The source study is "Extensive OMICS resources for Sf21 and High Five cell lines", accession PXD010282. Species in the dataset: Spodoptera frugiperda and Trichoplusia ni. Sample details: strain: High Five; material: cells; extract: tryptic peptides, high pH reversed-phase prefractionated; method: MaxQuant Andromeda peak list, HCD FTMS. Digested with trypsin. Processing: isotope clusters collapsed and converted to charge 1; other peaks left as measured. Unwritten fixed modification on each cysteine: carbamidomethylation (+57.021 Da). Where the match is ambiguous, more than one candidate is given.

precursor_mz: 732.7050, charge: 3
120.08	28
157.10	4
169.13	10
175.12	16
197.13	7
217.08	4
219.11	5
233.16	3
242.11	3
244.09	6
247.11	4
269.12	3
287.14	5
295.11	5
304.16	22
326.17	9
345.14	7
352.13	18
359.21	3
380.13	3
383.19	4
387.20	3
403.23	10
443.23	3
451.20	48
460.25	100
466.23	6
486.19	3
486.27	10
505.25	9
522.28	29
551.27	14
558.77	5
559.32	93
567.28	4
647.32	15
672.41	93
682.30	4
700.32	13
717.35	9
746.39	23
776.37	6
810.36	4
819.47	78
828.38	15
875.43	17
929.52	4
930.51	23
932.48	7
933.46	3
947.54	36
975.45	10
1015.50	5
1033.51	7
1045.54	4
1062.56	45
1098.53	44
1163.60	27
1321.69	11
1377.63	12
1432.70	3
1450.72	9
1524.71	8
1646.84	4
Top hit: VGFM(+15.99)VPVEGTTDQFLVGVER
Confidence: confident, 99%
Next best: none close
Formula: C98H154N24O31S
Theoretical neutral mass: 2195.0933 Da
Intensity explained: 82%
Organism: Trichoplusia ni
Precursor neutral mass: 2195.093 Da
What each peak is: 460.25 y4, 559.32 y5, 672.41 y6, 819.47 y7, 451.20 b4, 1062.56 y9, 947.54 y8, 120.08 F immonium, 1163.60 y10, 930.51 y8-NH3, 746.39 b7, 304.16 b3, 352.13 internal GFM(+15.99), 875.43 b8, 175.12 y1, 647.32 b6, 1377.63 b13, 1321.69 y12, 403.23 y3, 169.13 internal VP-CO, 486.27 b5-CH4SO, 1450.72 y13, 717.35 y13-NH3++, 326.17 internal PVE, 1524.71 b14, 1033.51 b10, 345.14 internal TDQ, 197.13 internal VP, 244.09 internal DQ, 287.14 y2-NH3, 295.11 internal FM(+15.99), 1015.50 b10-H2O, 219.11 internal M(+15.99)V-CO, 383.19 internal PVEG, 929.52 y8-H2O, 157.10 b2, 247.11 internal M(+15.99)V, 1045.54 y9-NH3, 217.08 internal TD, 1646.84 y15, 443.23 y4-NH3, 387.20 b4-CH4SO, 1432.70 y13-H2O